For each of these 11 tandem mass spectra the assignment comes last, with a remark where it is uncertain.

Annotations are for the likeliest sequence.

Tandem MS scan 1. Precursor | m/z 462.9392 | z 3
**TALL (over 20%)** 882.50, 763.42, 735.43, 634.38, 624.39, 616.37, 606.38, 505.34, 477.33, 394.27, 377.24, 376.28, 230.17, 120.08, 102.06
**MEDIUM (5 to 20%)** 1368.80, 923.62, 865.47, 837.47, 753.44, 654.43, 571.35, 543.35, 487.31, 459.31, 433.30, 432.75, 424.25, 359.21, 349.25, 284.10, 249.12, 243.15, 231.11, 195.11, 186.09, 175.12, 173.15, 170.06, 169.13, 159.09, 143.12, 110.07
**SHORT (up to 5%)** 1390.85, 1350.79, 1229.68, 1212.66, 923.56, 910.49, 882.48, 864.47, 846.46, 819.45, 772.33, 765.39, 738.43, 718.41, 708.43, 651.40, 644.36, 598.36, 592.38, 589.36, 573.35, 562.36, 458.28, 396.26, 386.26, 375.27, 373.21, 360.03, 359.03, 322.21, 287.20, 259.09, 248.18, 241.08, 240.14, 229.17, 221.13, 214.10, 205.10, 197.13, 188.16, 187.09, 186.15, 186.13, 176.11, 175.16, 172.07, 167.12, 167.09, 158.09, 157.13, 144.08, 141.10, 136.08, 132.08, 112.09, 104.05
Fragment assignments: no assignments
Top candidate: no peptide assigned

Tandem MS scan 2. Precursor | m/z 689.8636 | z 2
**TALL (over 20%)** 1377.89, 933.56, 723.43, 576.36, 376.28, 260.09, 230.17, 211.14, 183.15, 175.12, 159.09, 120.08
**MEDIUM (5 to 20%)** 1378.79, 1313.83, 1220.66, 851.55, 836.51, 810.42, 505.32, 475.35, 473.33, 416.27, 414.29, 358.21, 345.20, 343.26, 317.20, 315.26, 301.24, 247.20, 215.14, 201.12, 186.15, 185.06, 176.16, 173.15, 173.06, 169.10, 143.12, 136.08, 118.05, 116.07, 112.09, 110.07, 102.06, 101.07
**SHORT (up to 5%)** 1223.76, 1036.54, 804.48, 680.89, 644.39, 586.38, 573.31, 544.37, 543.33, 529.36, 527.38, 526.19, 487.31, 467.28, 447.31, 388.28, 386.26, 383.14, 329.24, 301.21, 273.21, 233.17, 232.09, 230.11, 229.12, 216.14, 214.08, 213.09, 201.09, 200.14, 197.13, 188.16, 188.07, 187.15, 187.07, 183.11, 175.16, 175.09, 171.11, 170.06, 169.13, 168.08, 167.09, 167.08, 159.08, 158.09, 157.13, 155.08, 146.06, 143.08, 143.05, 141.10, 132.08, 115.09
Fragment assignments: no assignments
Top candidate: no peptide assigned

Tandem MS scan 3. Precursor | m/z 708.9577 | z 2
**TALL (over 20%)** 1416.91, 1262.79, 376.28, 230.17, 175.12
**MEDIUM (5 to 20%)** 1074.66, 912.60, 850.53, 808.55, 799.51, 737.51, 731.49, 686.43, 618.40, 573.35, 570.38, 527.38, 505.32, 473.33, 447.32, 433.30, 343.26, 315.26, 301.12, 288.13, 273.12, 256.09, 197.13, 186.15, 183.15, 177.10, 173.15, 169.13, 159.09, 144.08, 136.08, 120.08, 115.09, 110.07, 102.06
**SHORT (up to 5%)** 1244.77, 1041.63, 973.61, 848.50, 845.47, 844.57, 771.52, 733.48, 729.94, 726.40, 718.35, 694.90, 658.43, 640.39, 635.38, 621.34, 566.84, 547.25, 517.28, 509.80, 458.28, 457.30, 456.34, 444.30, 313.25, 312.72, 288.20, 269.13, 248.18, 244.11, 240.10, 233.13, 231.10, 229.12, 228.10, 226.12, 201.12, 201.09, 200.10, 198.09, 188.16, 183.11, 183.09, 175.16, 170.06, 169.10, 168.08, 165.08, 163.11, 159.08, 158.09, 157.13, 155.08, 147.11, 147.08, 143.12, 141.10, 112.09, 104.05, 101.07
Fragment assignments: no assignments
Top candidate: not identified

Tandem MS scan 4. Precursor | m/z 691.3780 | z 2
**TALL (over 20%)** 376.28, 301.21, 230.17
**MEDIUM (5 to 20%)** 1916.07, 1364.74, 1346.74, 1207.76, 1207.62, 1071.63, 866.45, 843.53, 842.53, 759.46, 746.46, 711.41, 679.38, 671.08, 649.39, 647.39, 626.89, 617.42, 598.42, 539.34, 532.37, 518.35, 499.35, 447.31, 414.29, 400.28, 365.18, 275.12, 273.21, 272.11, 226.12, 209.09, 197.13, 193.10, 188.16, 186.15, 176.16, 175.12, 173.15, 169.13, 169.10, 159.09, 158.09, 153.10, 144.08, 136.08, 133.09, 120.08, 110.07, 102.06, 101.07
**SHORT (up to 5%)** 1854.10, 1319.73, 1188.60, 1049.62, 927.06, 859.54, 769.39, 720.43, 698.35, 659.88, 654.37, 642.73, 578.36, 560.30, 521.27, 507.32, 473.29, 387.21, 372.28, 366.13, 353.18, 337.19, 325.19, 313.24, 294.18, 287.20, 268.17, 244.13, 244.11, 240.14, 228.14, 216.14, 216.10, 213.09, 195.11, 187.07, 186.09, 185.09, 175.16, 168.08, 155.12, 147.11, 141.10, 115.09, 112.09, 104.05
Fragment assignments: no assignments
Top candidate: none found

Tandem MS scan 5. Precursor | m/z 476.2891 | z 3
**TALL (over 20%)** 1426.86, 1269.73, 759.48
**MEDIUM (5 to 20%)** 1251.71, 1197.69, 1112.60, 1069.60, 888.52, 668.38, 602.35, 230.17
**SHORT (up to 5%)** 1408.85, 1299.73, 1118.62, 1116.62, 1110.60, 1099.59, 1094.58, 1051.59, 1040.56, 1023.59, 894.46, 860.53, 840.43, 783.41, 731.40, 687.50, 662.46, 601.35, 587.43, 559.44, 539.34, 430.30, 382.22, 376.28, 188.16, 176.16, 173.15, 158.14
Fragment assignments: no assignments
Top candidate: not identified

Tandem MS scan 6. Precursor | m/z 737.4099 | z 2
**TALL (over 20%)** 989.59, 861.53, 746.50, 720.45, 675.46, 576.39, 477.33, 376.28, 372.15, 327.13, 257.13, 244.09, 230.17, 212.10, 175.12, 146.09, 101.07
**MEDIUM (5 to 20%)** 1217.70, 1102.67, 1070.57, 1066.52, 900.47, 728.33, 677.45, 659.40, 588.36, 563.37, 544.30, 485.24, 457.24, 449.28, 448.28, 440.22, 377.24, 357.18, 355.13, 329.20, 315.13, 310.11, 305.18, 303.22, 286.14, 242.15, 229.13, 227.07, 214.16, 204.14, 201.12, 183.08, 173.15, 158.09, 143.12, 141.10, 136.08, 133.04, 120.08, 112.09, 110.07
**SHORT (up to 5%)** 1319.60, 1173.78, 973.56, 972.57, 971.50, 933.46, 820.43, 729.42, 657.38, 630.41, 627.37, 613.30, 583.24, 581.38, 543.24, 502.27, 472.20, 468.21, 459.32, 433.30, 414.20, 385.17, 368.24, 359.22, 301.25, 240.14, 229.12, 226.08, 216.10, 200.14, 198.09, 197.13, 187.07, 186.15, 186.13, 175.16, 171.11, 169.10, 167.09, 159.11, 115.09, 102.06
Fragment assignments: no assignments
Top candidate: no peptide assigned

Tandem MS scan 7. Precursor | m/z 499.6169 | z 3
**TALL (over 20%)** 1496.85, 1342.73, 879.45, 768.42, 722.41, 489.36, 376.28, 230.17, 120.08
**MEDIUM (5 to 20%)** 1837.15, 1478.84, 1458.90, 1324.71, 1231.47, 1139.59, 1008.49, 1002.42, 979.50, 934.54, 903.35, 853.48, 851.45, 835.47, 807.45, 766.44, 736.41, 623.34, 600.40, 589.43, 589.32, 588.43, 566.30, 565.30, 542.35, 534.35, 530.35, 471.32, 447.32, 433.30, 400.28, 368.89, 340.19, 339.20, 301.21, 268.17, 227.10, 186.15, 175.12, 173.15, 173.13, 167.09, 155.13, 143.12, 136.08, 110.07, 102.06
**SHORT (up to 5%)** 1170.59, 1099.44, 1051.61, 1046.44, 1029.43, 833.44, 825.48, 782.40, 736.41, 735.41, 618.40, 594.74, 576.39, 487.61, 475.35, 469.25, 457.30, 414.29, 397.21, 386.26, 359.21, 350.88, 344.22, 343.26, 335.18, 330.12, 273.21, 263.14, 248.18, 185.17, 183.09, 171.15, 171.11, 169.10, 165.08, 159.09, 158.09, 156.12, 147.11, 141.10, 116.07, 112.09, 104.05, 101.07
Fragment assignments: no assignments
Top candidate: none found

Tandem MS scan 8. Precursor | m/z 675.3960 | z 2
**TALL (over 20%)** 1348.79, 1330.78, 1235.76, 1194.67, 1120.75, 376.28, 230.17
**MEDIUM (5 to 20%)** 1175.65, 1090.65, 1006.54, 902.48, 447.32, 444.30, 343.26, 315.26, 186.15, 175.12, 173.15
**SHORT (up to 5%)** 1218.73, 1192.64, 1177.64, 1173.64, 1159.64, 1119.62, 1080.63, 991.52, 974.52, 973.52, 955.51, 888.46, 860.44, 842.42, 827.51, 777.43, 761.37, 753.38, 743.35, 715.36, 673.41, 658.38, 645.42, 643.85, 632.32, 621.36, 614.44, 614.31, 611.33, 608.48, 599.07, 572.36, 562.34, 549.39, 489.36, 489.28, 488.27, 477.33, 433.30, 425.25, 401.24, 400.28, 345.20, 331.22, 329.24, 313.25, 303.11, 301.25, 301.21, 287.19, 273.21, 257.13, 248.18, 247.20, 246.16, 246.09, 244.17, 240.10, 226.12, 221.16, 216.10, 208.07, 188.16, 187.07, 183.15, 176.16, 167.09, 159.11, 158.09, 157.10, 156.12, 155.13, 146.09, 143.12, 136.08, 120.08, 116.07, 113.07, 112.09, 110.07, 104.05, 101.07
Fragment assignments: no assignments
Top candidate: unknown

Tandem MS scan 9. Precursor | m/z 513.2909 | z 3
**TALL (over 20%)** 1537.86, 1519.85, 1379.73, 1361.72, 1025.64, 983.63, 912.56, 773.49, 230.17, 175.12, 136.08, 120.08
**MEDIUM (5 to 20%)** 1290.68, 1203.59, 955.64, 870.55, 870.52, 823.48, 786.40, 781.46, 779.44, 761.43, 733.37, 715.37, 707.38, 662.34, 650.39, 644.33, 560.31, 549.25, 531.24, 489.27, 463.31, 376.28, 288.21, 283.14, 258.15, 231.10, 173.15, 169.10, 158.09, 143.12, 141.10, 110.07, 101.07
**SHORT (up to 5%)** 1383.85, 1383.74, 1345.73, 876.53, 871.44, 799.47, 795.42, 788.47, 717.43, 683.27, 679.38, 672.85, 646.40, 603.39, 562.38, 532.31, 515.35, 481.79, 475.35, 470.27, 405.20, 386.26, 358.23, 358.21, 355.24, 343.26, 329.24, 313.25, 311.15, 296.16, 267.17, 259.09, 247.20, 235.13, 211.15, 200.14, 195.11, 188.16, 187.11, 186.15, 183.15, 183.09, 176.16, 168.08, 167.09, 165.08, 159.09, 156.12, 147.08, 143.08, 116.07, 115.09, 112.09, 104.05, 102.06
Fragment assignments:
imm E	102.06
imm M	104.05
imm R-NH3	112.09
y1-NH3	158.09
y1	175.12
whole tag	230.17
y2	288.21
b4-H2O	644.33
b4	662.34
b5-H2O	715.37
b5	733.37
y4-NH3	788.47
y5	876.53
b8-H2O	1345.73
precursor	1537.86
Top candidate: [TMT6plex]-M[Oxidation]GEVAK[TMT6plex]C[Carbamidomethyl]LR, probability 35%

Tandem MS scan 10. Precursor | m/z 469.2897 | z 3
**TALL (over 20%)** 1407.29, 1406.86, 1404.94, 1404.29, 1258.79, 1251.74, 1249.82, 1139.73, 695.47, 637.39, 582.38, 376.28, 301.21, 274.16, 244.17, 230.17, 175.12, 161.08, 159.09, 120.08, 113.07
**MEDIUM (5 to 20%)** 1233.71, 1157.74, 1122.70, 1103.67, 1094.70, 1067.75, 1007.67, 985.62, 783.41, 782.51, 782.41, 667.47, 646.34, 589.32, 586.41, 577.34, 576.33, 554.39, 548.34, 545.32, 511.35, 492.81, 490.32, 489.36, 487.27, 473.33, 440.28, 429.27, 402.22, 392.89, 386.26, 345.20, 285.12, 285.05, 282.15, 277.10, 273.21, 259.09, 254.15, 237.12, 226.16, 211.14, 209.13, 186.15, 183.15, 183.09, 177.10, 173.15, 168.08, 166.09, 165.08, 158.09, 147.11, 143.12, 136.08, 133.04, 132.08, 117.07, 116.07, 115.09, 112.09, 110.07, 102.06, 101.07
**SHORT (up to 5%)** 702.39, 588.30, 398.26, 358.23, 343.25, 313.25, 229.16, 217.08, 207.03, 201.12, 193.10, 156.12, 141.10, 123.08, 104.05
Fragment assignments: no assignments
Top candidate: unknown

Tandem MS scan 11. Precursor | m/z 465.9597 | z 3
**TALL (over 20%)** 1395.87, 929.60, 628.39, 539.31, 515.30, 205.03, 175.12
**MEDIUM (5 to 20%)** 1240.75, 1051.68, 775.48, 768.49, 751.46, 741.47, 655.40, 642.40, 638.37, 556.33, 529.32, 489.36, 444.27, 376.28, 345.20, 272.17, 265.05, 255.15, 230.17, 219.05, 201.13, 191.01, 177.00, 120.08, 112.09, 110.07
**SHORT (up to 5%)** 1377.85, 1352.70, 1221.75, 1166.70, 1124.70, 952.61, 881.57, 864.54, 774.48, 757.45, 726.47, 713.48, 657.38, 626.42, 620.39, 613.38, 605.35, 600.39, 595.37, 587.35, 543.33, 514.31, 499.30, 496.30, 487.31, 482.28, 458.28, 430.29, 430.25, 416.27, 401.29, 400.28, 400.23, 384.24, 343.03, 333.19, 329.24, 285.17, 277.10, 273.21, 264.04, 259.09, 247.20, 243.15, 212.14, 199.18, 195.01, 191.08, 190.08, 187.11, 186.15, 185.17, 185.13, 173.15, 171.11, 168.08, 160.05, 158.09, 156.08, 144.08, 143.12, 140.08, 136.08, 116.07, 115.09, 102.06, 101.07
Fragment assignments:
imm R-NH3	112.09
y1-NH3	158.09
y1	175.12
whole tag	230.17
a2	430.29
b2	458.28
a3	487.31
b3	515.30
a4	600.39
b4	628.39
y7-NH3	751.46
y7	768.49
y8-NH3	864.54
y8	881.57
b10	1221.75
precursor	1395.87
Top candidate: [TMT6plex]-LDGLPRGVLAR, probability 25%

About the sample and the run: Sample origin: Cupriavidus necator H16. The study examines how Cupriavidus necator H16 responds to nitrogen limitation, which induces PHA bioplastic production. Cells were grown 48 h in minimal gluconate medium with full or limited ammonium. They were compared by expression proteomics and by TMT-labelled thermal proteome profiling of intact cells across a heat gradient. Proteolytic enzyme: trypsin. Acquisition was done on Q Exactive. The peak lists were processed by MaxQuant, which moves fragments of known charge to their 1+ m/z.